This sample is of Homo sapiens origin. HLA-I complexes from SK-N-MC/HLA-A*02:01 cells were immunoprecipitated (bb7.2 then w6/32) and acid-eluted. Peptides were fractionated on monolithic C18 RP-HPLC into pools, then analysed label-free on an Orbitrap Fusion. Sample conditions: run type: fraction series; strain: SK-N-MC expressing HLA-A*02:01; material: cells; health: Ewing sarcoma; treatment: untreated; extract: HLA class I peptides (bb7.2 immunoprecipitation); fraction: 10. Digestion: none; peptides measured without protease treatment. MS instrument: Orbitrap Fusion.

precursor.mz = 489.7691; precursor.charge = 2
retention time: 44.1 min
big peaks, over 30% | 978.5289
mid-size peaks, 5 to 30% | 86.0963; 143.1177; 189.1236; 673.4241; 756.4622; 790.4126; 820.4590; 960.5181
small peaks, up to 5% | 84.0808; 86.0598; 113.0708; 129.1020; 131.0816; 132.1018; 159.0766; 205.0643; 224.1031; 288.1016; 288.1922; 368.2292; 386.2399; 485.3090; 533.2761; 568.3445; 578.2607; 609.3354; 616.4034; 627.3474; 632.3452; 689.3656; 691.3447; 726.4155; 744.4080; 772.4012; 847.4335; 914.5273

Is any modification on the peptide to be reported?
Yes: oxidation on M3.

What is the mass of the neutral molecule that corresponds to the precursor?
977.524 Da, the result of (m/z minus 1.00728) times 2.

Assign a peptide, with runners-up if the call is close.
GTM(+15.99)GSKLVGI
Estimated probability: 99%
Competing matches: none in contention

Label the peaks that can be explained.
{"prec": 978.5289, "y8": 820.4590, "b8": 790.4126, "y2": 189.1236, "y7": 673.4241, "L/I immonium": 86.0963, "y8-CH4SO": 756.4622, "y1": 132.1018, "b9": 847.4335, "b7": 691.3447, "K-NH3 immonium": 84.0808, "a2": 131.0816, "GSKL internal": 386.2399, "b2": 159.0766, "y6": 616.4034, "y3": 288.1922, "b8-H2O": 772.4012, "b3-H2O": 288.1016, "b7-CH4SO": 627.3474, "b8-CH4SO": 726.4155, "b6": 578.2607}

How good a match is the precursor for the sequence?
With a calculated m/z of 489.7681, the error comes to +2.1 ppm.

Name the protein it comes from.
Inosine-5'-monophosphate dehydrogenase 1 (IMPDH1, P20839), residues 148 to 157.